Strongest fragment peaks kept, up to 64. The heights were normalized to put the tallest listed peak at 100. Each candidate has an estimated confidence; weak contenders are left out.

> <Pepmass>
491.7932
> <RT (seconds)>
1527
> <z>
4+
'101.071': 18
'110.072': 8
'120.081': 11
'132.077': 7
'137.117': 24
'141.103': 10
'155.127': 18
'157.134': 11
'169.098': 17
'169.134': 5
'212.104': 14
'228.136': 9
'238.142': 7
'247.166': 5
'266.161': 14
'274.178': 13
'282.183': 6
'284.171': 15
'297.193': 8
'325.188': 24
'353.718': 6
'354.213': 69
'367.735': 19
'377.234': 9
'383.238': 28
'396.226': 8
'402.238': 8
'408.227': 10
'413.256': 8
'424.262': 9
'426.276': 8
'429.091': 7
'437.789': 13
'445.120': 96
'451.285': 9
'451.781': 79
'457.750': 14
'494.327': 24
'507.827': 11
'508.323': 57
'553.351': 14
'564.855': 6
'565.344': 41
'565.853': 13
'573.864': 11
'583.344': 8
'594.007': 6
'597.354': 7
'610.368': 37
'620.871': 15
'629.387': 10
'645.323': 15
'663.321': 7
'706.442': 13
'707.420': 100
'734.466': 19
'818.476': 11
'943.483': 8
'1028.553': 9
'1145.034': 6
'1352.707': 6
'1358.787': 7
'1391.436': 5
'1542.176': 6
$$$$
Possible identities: {"K(+8)HQK(+8)PVPALNQPGGIVEK(+8)": 0.99}
Error: +0.4 ppm
Matched intensity: 62%
Bonds covered: 12 of 17
From protein: Large ribosomal subunit protein uL24 (rplX, P60625)
Location: 44-61
Observed mass: 1963.144 Da
Peak identities: 101.071 [Q immonium]; 110.072 [H immonium]; 137.117 [y1-H2O]; 141.103 [internal PA-CO]; 155.127 [y1]; 169.098 [internal PA]; 212.104 [internal PGG]; 228.136 [internal LN]; 266.161 [y2-H2O]; 274.178 [b2]; 282.183 [internal PAL]; 284.171 [y2]; 325.188 [internal PGGI]; 354.213 [y7 2+]; 367.735 [b6 2+]; 377.234 [b10 3+]; 383.238 [y3]; 396.226 [internal PALN]; 402.238 [b3]; 451.781 [b8 2+]; 508.323 [b9 2+]; 553.351 [y5]; 565.344 [b10 2+]; 610.368 [y6]; 620.871 [b11-NH3 2+]; 707.420 [y7]; 734.466 [b6]

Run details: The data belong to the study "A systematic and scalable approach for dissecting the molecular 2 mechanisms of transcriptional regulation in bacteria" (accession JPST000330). Taxonomy: Escherichia coli. The study combines massively parallel reporter assays, DNA affinity chromatography with SILAC mass spectrometry, and information-theoretic modelling to dissect bacterial promoters in Escherichia coli. Promoter DNA regions, such as those of dgoR and purT, are used as baits to identify the transcription factors that bind them, with scrambled DNA as a control. The peptides result from digestion with trypsin. The mass spectrometer used was LTQ Orbitrap Elite, with HCD as the fragmentation method.